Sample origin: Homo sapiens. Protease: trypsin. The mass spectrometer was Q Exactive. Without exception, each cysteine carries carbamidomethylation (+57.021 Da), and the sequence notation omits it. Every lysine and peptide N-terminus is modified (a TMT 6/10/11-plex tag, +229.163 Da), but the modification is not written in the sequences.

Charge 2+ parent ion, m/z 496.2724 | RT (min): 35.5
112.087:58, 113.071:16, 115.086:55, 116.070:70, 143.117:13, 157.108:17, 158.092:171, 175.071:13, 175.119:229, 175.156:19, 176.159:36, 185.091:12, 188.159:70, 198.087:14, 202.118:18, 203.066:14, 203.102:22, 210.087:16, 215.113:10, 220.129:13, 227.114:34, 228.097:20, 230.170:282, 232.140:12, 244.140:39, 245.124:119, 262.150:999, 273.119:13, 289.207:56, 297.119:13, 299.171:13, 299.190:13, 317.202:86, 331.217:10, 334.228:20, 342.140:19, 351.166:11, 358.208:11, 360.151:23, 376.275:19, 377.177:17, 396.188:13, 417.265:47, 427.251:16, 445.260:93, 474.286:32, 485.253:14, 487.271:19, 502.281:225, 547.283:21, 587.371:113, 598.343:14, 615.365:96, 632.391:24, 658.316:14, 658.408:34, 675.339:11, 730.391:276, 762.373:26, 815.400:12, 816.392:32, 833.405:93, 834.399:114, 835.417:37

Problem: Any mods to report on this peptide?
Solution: The answer is no.

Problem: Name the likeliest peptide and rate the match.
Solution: SQGLDSR
Assignment confidence: 99%
Could also be: none in contention

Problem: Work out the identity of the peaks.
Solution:
112.087 → immonium R-NH3
157.108 → y1-H2O
158.092 → y1-NH3
175.071 → internal DS-CO
175.119 → y1
203.066 → internal DS
230.170 → intact tag
244.140 → y2-H2O
245.124 → y2-NH3
262.150 → y2
289.207 → a1
299.171 → internal QGL
317.202 → b1
360.151 → y3-NH3
377.177 → y3
417.265 → a2
427.251 → b2-H2O
445.260 → b2
474.286 → a3
485.253 → b3-NH3
487.271 → precursor-H2O(2+)
502.281 → b3
547.283 → y5
587.371 → a4
598.343 → b4-NH3
615.365 → b4
658.316 → y6-NH3
675.339 → y6
730.391 → b5

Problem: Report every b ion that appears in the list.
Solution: b1, b2, b3, b4 and b5.